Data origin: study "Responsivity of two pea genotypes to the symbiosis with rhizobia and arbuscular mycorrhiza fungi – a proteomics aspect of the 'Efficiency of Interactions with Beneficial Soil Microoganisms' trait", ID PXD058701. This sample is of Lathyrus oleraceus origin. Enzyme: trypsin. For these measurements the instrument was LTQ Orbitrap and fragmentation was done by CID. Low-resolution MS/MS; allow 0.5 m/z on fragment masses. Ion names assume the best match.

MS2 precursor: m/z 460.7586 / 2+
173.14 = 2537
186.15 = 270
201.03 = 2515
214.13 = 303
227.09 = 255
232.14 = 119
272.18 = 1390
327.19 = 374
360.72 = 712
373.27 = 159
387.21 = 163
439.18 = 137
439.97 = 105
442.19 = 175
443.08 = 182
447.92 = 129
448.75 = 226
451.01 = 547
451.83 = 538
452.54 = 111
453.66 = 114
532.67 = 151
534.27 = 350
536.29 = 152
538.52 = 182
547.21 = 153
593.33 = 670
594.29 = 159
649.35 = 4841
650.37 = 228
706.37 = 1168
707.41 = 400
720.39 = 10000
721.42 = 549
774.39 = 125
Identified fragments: 649.35 y5, 720.39 y6, 360.72 y6++, 201.03 b2, 272.18 b3, 534.27 y4-H2O, 173.14 a2, 650.37 y5 isotope, 721.42 y6 isotope
Plausible peptides:
* SLAPIYEK	confident
PTMs: none
Chemical formula: C43H69N9O13
Monoisotopic mass: 919.5015 Da
Mass error: +1.3 ppm
Matched intensity: 77%
Bond coverage: 2 of 7
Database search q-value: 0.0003
Species: Pisum sativum
Residues the ladder does not order: S1-L2, P4-K8